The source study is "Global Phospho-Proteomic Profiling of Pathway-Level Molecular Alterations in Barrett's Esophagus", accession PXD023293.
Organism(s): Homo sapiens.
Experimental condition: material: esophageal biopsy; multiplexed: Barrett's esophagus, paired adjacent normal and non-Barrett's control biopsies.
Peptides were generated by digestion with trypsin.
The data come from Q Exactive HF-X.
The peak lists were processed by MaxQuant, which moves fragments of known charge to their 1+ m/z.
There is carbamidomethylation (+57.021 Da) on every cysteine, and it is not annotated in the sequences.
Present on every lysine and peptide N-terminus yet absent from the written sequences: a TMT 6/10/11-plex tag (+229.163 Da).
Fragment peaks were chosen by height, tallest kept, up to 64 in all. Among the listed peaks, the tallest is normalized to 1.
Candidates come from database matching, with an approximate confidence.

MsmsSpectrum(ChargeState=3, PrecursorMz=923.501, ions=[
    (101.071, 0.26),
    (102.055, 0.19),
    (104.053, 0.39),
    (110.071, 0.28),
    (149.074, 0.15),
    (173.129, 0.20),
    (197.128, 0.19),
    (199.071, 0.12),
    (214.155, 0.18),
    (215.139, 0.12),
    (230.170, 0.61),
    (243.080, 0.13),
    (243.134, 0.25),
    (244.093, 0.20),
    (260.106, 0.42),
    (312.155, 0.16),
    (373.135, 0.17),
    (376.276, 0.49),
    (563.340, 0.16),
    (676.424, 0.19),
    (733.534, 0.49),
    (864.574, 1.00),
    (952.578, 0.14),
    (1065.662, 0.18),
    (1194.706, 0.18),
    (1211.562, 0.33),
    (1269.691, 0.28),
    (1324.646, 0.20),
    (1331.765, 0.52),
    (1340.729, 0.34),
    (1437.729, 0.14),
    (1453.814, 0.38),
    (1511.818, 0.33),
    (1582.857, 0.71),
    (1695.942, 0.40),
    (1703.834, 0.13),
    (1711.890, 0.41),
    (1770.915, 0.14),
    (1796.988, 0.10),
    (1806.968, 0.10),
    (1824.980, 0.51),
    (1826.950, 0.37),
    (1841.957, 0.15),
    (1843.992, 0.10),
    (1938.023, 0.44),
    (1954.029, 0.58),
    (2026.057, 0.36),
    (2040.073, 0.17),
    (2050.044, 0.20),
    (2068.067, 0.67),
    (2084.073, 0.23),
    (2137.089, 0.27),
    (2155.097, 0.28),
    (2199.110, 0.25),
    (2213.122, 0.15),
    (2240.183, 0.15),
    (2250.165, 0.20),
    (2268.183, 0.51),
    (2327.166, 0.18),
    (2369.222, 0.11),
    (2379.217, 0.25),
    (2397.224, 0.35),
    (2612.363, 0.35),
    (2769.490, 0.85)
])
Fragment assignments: 952.578 is y6; 1065.662 is y7; 1194.706 is y8; 1331.765 is y9; 563.340 is b3; 676.424 is b4; 1211.562 is b8; 1324.646 is b9; 1437.729 is b10; 1703.834 is b12; 102.055 is Imm-E; 104.053 is Imm-M; 110.071 is Imm-H; 230.170 is intact tag
Possible identities:
- YGIICMEDLIHEIYTVGKR (prob. 0.90)
Modifications: only the fixed ones
Chemical formula: C119[13C]8H204N28[15N]2O34S2
Theoretical neutral mass: 2767.4807 Da
Share of listed intensity explained: 19%
Bond coverage: 8 of 18
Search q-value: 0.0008
From protein: Large ribosomal subunit protein uL30 (RPL7, P18124)
Location: 182-200
Taxon: Homo sapiens
Observed mass: 2767.481 Da
Residues whose order the peaks leave open: Y1-I3, C5-D8, Y14-R19